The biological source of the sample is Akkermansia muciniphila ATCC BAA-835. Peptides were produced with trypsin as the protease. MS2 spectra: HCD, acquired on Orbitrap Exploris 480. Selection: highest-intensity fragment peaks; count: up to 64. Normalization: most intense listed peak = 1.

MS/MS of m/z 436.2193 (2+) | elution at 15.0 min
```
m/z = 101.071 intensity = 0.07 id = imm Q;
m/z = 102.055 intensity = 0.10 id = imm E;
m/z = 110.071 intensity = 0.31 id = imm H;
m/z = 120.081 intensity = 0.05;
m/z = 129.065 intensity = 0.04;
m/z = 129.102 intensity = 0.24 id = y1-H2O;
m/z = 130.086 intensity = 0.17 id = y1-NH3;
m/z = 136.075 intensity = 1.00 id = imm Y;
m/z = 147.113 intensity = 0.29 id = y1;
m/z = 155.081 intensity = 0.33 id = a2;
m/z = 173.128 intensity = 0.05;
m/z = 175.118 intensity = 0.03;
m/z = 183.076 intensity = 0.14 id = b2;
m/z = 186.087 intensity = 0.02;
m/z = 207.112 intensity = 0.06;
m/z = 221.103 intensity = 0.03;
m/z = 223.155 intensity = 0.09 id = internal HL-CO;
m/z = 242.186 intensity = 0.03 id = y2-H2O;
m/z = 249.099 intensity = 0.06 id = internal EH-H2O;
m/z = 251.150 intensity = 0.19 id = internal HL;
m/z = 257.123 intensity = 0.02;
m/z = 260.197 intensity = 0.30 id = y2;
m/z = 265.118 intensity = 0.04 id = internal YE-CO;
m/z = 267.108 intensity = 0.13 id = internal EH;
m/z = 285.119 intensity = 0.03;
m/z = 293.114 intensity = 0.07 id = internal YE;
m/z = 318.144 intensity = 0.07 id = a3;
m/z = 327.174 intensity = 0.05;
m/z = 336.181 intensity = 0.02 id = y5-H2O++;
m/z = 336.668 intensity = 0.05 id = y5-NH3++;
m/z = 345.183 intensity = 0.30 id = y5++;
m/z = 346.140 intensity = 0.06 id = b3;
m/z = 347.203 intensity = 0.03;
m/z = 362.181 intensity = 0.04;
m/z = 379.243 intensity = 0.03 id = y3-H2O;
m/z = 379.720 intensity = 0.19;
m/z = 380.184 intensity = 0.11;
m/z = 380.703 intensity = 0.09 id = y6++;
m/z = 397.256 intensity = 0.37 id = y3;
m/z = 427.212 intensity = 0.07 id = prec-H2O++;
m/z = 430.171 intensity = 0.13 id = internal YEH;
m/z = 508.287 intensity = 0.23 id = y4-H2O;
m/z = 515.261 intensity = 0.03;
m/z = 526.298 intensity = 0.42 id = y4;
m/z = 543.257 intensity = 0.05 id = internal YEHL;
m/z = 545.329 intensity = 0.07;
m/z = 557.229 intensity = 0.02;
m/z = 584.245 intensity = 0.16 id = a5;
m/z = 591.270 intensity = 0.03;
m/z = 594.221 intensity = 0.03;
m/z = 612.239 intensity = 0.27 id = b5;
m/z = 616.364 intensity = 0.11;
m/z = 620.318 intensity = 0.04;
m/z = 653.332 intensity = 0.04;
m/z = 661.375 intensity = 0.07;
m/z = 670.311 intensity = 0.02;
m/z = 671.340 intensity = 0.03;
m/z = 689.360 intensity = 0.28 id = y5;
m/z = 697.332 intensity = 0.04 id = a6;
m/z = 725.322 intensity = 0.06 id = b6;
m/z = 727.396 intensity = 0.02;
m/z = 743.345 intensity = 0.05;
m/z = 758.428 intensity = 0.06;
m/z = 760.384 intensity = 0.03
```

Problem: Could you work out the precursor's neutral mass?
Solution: That works out to 870.424 Da: (m/z − 1.00728) × 2.

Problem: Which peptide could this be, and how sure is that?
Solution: (-17.03)-QAYEHLK (99%)

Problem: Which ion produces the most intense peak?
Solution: The peak at m/z 136.075 is the ion imm Y, which here means the immonium ion of tyrosine.

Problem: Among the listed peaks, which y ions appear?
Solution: y1, y2, y3, y4, y5 and y6.